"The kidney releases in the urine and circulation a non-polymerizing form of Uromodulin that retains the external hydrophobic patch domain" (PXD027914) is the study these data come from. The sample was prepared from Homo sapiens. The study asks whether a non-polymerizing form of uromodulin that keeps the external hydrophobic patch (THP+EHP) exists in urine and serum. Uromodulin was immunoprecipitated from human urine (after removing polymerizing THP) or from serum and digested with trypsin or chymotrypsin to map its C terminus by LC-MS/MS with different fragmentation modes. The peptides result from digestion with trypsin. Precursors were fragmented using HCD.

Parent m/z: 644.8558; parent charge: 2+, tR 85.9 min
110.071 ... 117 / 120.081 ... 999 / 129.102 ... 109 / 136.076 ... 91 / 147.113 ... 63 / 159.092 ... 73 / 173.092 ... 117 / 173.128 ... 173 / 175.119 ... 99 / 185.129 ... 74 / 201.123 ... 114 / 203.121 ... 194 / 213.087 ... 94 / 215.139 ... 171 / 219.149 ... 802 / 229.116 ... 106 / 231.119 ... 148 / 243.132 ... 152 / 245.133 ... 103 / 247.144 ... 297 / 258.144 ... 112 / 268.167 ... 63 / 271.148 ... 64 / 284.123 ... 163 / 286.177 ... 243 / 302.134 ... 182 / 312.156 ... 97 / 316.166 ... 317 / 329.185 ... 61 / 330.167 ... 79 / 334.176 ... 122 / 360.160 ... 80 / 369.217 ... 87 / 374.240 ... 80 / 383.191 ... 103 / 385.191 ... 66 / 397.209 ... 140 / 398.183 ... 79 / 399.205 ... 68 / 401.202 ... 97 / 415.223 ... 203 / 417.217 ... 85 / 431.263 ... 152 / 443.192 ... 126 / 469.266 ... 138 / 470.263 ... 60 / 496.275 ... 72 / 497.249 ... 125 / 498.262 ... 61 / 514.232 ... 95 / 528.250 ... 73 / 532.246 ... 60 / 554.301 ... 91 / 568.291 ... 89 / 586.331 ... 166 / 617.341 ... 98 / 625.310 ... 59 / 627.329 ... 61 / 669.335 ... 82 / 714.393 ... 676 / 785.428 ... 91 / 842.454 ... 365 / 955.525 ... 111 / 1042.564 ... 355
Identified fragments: 147.11 y1+, 374.24 y4+, 431.26 y5+, 617.34 y6+, 714.39 y7+, 785.43 y8+, 842.45 y9+, 1042.56 y11+, 247.14 b2+, 334.18 b3+, 129.10 y1-H2O+, 201.12 y2-NH3+, 316.17 b3-H2O+, 219.15 a2+, 258.14 internal SLG, 398.18 internal PWGG, 497.25 internal PWGGV, 568.29 internal PWGGVA, 120.08 F immonium, 159.09 W immonium
Peptide call: FVSLGAPWGGVAK [0.99]
Modified residues: none
Molecular formula: C62H93N15O15
Calculated monoisotopic mass: 1287.6976 Da
Mass error: -0.4 ppm
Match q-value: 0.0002
Species: Homo sapiens
Order taken from the database: F1-V2, G10-A12